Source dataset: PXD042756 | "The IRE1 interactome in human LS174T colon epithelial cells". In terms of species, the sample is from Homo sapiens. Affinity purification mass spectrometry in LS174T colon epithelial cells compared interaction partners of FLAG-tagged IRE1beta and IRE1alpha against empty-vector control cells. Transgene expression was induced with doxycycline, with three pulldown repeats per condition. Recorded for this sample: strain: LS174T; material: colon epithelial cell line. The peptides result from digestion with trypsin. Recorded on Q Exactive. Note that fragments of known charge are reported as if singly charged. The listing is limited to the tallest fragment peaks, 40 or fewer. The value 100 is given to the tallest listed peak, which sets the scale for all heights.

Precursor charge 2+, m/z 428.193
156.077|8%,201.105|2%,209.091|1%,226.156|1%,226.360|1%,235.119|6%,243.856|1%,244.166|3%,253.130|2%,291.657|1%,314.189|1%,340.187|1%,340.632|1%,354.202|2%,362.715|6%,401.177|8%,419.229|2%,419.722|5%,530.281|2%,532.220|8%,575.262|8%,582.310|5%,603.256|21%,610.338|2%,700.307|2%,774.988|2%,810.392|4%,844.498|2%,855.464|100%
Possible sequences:
- REDMAPH [95%]
Mods: none; Calculated monoisotopic mass: 854.3705 Da; Intensity explained: 30%; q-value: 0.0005; Protein match: Unconventional myosin-XVIIIa (MYO18A, Q92614); Species: Homo sapiens; Precursor neutral mass: 854.371 Da
Explained peaks: 156.08 y1, 235.12 y2-H2O, 253.13 y2, 401.18 b3, 532.22 b4, 575.26 a5, 603.26 b5, 700.31 b6